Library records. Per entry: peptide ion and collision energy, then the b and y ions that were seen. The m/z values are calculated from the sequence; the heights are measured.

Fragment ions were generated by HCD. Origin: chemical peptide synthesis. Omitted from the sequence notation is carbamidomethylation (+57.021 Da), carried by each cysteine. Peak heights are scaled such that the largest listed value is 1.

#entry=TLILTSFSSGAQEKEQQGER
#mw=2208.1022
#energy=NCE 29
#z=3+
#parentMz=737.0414
#m/z,intensité,attribution
175.119,0.04,y1+
215.139,0.81,b2+
328.223,0.40,b3+
361.183,0.05,y3+
441.307,0.05,b4+
489.242,0.03,y4+
542.355,0.02,b5+
601.792,0.02,y10++
617.300,0.06,y5+
630.302,0.08,y11++
673.818,0.11,y12++
717.334,0.26,y13++
746.343,0.08,y6+
790.869,0.27,y14++
834.385,0.50,y15++
874.438,0.08,y7+
884.908,1.00,y16++
941.451,0.84,y17++
997.993,0.53,y18++
1003.480,0.06,y8+
1131.539,0.05,y9+
1202.576,0.02,y10+
1259.597,0.06,y11+
1346.630,0.04,y12+
1433.661,0.04,y13+

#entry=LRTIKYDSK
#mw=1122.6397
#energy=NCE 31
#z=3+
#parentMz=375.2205
#m/z,intensité,attribution
147.113,0.22,y1+
186.124,0.01,b3++
234.145,1.00,y2+
256.621,0.06,y4++
270.192,0.15,b2+
306.713,0.02,b5++
320.669,0.03,y5++
349.172,0.30,y3+
371.240,0.40,b3+
388.245,0.15,b6++
445.758,0.48,b7++
484.324,0.50,b4+
489.274,0.06,b8++
505.785,0.02,y8++
512.235,0.48,y4+
612.419,0.34,b5+
640.330,0.13,y5+
775.482,0.03,b6+

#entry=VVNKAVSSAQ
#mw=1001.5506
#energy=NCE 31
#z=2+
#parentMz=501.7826
#m/z,intensité,attribution
147.076,1.00,y1+
199.144,0.21,b2+
218.114,0.24,y2+
305.146,0.05,y3+
313.187,0.04,b3+
392.178,0.11,y4+
441.282,0.05,b4+
491.246,0.04,y5+
512.319,0.13,b5+
611.388,0.18,b6+
690.378,0.06,y7+
698.420,0.06,b7+
785.452,0.07,b8+
804.421,0.43,y8+
856.489,0.12,b9+
903.489,0.09,y9+

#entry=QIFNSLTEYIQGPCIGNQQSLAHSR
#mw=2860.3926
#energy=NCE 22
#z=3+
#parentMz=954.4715
#m/z,intensité,attribution
242.150,0.26,b2+
389.218,0.07,b3+
470.247,0.06,y4+
549.276,0.13,y10++
590.293,0.05,b5+
703.377,0.05,b6+
734.360,0.23,y13++
762.870,0.76,y14++
826.900,0.34,y15++
883.442,0.26,y16++
964.973,0.43,y17++
1029.495,0.32,y18++
1080.019,0.97,y19++
1097.545,0.09,y10+
1136.561,0.48,y20++
1180.077,0.36,y21++
1237.098,0.44,y22++
1310.632,1.00,y23++
1524.734,0.05,y14+

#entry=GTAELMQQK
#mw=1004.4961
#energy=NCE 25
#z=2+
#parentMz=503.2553
#m/z,intensité,attribution
147.113,0.15,y1+
159.076,0.36,b2+
230.114,0.09,b3+
275.171,0.15,y2+
324.181,0.05,y5++
359.156,0.25,b4+
388.702,0.03,y6++
403.230,0.27,y3+
424.221,0.27,y7++
472.240,0.26,b5+
474.745,0.06,y8++
534.270,0.89,y4+
603.281,0.05,b6+
647.354,1.00,y5+
731.339,0.02,b7+
776.397,0.67,y6+
847.434,0.81,y7+
859.398,0.04,b8+

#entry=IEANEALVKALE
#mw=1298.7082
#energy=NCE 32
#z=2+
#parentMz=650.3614
#m/z,intensité,attribution
148.060,0.22,y1+
243.134,1.00,b2+
261.145,0.16,y2+
314.171,0.23,b3+
332.182,0.04,y3+
428.214,0.16,b4+
460.277,0.65,y4+
493.779,0.02,y9++
520.293,0.07,b10++
557.257,0.09,b5+
559.345,0.37,y5+
628.294,0.13,b6+
672.429,0.24,y6+
741.378,0.05,b7+
743.466,0.30,y7+
840.446,0.07,b8+
872.509,0.14,y8+
968.541,0.02,b9+
986.552,0.16,y9+
1039.578,0.19,b10+
1057.589,0.29,y10+
1186.631,0.06,y11+

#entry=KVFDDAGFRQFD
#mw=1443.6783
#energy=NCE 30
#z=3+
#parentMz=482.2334
#m/z,intensité,attribution
134.045,0.49,y1+
228.171,0.09,b2+
281.113,0.15,y2+
303.150,0.05,b5++
338.669,0.02,b6++
356.674,0.03,y5++
375.239,0.09,b3+
385.185,0.02,y6++
490.266,0.23,b4+
518.764,0.16,b9++
565.273,0.38,y4+
582.793,0.45,b10++
605.293,1.00,b5+
656.328,0.08,b11++
676.330,0.10,b6+
712.341,0.30,y5+
733.352,0.14,b7+
769.363,0.73,y6+
840.400,0.04,y7+
955.427,0.01,y8+
1036.521,0.04,b9+